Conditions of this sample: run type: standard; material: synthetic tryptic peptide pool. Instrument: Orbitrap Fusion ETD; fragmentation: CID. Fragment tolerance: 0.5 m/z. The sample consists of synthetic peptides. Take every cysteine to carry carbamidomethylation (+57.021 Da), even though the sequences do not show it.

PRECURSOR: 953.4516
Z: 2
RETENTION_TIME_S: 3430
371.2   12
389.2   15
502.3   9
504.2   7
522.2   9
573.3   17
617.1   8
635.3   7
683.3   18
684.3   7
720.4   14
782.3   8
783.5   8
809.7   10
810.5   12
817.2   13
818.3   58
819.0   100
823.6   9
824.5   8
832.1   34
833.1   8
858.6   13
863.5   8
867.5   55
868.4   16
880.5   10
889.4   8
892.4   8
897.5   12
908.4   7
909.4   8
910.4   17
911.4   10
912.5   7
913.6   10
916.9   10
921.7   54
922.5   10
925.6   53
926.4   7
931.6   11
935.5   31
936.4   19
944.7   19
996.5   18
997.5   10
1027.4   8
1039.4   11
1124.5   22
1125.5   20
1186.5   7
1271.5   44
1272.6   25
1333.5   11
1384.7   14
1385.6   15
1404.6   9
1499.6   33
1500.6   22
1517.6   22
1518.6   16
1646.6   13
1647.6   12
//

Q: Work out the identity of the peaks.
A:
y3 +ELK: 389.2
y4 +L: 502.3
y5 +A: 573.3
y6 +M(+15.99): 720.4
y8 +EF: 996.5
y9 +Q: 1124.5
y10 +M(+15.99): 1271.5
y11 +I: 1384.7
y12 +D: 1499.6
y13 2+ +Y: 832.1
b5: 522.2
b6 +I: 635.3
b7 +M(+15.99): 782.3
b8 +Q: 910.4
b9 +E: 1039.4
b10 +F: 1186.5
b11 +M(+15.99): 1333.5
b12 +A: 1404.6
b13 +L: 1517.6
b14 +E: 1646.6
y3-H2O: 371.2
b5-H2O: 504.2
b6-H2O: 617.1
b8-H2O: 892.4
y7 or y14 2+: 867.5
precursor-H2O 2+: 944.7
b8 iso1: 911.4
y8 iso1: 997.5
y9 iso1: 1125.5
y10 iso1: 1272.6
y11 iso1: 1385.6
b13 iso1: 1518.6
b14 iso1: 1647.6

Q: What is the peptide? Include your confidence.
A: TAAYDIM(+15.99)QEFM(+15.99)ALELK - very strong, 99%